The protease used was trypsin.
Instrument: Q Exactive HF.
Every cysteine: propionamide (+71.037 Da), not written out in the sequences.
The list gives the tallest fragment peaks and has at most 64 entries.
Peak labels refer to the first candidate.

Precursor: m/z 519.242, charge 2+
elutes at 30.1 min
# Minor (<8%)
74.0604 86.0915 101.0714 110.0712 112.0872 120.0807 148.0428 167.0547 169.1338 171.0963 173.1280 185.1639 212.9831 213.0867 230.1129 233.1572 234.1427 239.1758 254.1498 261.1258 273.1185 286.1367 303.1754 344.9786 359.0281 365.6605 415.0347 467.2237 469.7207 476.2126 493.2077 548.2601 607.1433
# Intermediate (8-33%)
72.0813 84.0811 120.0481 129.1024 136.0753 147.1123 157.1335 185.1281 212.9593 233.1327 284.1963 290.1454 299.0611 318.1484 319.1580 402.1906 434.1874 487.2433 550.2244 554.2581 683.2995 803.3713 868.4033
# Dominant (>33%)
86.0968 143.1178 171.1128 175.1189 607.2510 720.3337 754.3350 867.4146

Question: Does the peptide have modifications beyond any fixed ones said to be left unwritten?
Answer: Yes. Modification list: oxidation on M3.

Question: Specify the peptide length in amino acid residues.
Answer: Length: 10 residues.

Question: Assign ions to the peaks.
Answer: 84.0811 -> K-NH3 immonium | 86.0968 -> L/I immonium | 129.1024 -> y1-H2O | 143.1178 -> a2 | 147.1123 -> y1 | 171.1128 -> b2 | 233.1327 -> int(LM(ox)-CO) | 254.1498 -> b3-CH4SO | 261.1258 -> int(LM(ox)) | 318.1484 -> b3 | 319.1580 -> y3 | 402.1906 -> y8-CH4SO++ | 434.1874 -> y8++ | 487.2433 -> p-CH4SO++ | 493.2077 -> y4 | 550.2244 -> y5 | 607.2510 -> y6 | 720.3337 -> y7 | 803.3713 -> y8-CH4SO

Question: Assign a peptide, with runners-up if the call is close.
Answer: GLM(ox)LGGCGDK, probability 0.99
Likely co-fragmented peptide: AVLAESYER/2 at m/z 519.27, with 175.1189 -> y1 | 284.1963 -> b3 | 467.2237 -> y3 | 554.2581 -> y4 | 683.2995 -> y5 | 754.3350 -> y6 | 867.4146 -> y7